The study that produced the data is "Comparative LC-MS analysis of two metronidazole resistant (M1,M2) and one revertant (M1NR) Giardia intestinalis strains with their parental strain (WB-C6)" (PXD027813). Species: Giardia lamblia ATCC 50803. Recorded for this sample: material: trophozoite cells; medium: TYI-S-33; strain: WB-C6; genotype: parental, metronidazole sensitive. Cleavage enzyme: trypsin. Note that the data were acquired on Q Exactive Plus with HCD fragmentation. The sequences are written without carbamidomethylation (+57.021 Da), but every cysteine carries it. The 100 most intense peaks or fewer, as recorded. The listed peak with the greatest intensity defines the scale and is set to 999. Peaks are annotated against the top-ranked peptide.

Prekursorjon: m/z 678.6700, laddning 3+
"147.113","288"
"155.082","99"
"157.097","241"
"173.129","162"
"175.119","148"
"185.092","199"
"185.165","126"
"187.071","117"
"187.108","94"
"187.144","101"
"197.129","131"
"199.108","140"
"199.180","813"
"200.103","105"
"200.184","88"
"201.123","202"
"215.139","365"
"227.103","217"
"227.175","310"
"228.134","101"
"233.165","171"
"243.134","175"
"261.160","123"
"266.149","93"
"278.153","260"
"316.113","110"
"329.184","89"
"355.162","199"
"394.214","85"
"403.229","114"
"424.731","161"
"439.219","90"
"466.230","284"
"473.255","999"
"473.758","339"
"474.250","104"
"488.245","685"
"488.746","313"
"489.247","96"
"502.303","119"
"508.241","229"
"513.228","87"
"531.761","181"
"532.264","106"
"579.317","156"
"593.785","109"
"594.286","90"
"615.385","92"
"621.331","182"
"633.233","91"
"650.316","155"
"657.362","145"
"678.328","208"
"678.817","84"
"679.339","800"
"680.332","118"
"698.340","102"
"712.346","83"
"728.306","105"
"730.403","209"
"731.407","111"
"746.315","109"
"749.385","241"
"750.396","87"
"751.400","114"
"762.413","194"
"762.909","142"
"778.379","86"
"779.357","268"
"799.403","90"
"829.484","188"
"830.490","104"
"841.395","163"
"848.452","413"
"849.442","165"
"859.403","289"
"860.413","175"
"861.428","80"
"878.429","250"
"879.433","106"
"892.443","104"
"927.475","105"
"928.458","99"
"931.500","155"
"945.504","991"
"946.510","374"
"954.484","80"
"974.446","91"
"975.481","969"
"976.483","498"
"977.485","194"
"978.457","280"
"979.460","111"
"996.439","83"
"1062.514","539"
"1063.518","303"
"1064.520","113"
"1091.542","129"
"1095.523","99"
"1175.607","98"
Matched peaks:
- y1, 147.113
- y2, 278.153
- y4, 508.241
- y5, 621.331
- y6, 749.385
- y7, 878.429
- y8, 975.481
- y8^2+, 488.245
- y9, 1062.514
- y9^2+, 531.761
- y10, 1175.607
- b2, 227.175
- b8, 859.403
- b7-H2O, 712.346
- b8-H2O, 841.395
- b9-H2O, 954.484
- a2, 199.180
- internal EGE, 316.113
- internal PEQ, 355.162
- internal PEQLTE, 698.340
- a2 M+1, 200.184
- y8^2+ M+1, 488.746
- y8^2+ M+2, 489.247
- y9^2+ M+1, 532.264
- y6 M+1, 750.396
- b8 M+1, 860.413
- y7 M+1, 879.433
- y8 M+1, 976.483
- y8 M+2, 977.485
- y9 M+1, 1063.518
- y9 M+2, 1064.520
Possible identities:
  LITSEGEEISPEQLTEMK: firm
PTMs: none
Molecular formula: C86H144N20O34S
Theoretical neutral mass: 2032.9875 Da
Precursor error: +0.4 ppm
Matched intensity: 39%
Cleavages seen: 10 of 17
Protein: Ankyrin repeat protein 1 (GL50803_0017551, A8BPT2)
Position in protein: 421-438
Taxon: Giardia intestinalis
Measured neutral mass: 2032.988 Da
Residues the ladder does not order: T3-E8, T15-E16